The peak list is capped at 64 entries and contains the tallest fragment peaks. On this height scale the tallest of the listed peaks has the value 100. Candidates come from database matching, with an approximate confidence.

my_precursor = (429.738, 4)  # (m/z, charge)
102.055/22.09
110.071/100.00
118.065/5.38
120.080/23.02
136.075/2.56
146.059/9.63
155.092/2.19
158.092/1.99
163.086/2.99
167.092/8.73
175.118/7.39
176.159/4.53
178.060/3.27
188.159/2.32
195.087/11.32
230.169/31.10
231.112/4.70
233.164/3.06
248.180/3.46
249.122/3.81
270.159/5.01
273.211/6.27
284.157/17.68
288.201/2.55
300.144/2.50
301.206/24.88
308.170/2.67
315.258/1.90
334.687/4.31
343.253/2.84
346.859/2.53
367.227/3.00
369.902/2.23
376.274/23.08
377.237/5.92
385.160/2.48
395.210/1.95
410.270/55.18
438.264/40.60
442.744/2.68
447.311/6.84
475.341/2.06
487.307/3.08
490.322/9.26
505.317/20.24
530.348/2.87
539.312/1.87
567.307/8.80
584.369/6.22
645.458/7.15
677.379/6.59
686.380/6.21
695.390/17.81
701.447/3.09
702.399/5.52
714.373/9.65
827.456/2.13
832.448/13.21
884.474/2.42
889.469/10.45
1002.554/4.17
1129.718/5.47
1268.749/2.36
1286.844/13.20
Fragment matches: [(102.055, "Imm-E"), (110.071, "Imm-H"), (120.080, "Imm-F"), (167.092, "GH-28 internal"), (195.087, "GH internal"), (230.169, "intact tag"), (273.211, "a1"), (284.157, "b3(2+)"), (301.206, "b1"), (308.170, "LGH internal"), (376.274, "y1"), (385.160, "GHW[+3.9949] internal"), (410.270, "a2"), (438.264, "b2"), (442.744, "b6(2+)"), (487.307, "y2-18"), (505.317, "y2"), (539.312, "a3"), (567.307, "b3"), (677.379, "y3-18"), (686.380, "a4"), (695.390, "y3"), (714.373, "b4"), (827.456, "b5"), (832.448, "y4"), (884.474, "b6"), (889.469, "y5"), (1002.554, "y6")]
Interpretation: [+229.1629]-AHEFLGHW[+3.9949]EK[+229.1629]
Probability: 90%
Modified residues: a TMT 6/10/11-plex tag on the N-terminus, oxidation to kynurenine on W8 and a TMT 6/10/11-plex tag on K10
Chemical formula: C74[13C]8H120N18[15N]2O20
Theoretical neutral mass: 1714.9197 Da
Cleavages seen: 9 of 9
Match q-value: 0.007
From protein: Hsp70-interacting protein N-terminal domain-containing protein (NEMVEDRAFT_v1g79755, A7RFM8)
Residues the ladder does not order: none

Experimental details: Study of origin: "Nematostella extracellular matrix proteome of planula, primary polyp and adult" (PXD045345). Species: Nematostella vectensis. Conditions of this sample: material: decellularized mesoglea (extracellular matrix). Digestion of the proteins employed trypsin. The peptides were measured on Q Exactive.